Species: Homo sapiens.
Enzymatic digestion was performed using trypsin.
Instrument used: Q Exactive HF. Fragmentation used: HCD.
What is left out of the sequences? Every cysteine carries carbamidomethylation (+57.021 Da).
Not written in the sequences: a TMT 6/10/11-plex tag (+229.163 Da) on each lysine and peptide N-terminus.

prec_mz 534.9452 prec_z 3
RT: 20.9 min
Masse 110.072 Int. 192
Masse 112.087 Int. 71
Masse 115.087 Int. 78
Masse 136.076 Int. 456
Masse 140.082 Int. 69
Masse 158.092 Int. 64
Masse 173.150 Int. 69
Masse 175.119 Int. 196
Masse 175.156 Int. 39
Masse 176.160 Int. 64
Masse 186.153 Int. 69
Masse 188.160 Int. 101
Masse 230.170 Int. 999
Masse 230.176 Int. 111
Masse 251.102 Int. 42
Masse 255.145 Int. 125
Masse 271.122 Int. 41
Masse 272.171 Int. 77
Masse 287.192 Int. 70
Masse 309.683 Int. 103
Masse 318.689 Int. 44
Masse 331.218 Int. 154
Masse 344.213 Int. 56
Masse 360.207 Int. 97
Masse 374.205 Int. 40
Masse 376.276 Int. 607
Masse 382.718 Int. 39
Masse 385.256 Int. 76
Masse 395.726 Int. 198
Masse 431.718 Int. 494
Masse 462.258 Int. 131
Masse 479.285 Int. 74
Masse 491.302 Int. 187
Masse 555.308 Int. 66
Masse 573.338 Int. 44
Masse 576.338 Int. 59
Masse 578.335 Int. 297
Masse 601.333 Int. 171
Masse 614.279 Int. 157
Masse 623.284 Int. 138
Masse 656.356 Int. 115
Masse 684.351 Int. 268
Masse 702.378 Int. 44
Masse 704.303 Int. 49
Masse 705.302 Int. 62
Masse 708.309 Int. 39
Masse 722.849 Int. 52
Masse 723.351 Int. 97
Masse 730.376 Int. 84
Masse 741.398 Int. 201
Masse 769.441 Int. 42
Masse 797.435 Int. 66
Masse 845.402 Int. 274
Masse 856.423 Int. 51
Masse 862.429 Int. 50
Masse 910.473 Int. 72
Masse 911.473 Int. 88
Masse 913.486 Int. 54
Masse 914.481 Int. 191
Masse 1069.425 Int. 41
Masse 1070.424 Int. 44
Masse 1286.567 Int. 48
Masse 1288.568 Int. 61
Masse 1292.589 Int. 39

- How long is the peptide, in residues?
  Peptide length = 9 residues.

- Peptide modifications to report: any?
  No modifications to list.

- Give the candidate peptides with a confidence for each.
  TMREDYSDK
Conf.: 99%

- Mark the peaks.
  230.170 tag ion, 376.276 y1, 431.718 b5^2, 136.076 Imm-Y, 578.335 y3, 845.402 b5-NH3, 741.398 y4, 491.302 y2, 601.333 b3-NH3, 614.279 b8^2, 331.218 b1, 462.258 b2, 309.683 b3^2, 730.376 b4-NH3, 112.087 Imm-R-NH3, 856.423 y5, 862.429 b5, 251.102 int(YS), 374.205 b4^2

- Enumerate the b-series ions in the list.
  b1, b2, b3, b4, b5 and b8.